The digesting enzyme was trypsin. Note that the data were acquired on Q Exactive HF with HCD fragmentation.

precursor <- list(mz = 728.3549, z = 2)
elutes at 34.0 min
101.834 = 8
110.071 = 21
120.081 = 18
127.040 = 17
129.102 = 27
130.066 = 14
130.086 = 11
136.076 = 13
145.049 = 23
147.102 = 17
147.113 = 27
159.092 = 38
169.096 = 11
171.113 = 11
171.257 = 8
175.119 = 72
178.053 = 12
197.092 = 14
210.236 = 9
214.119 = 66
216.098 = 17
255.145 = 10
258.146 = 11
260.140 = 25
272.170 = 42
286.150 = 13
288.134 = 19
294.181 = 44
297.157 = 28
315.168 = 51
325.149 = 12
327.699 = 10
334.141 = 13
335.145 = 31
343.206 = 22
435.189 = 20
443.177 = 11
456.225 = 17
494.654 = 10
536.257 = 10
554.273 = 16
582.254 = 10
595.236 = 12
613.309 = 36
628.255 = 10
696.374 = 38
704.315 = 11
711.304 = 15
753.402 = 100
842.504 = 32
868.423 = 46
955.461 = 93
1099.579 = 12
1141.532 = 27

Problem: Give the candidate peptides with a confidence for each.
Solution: VNTWSDGPGAQAPR, 0.99

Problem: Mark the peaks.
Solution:
* 159.09 = W immonium
* 169.10 = int(AP)
* 175.12 = y1
* 197.09 = b2-NH3
* 214.12 = b2
* 216.10 = int(NT)
* 255.15 = y2-NH3
* 260.14 = int(TW-CO)
* 272.17 = y2
* 288.13 = int(TW)
* 297.16 = b3-H2O
* 315.17 = b3
* 343.21 = y3
* 696.37 = y7
* 753.40 = y8
* 868.42 = y9
* 955.46 = y10
* 1141.53 = y11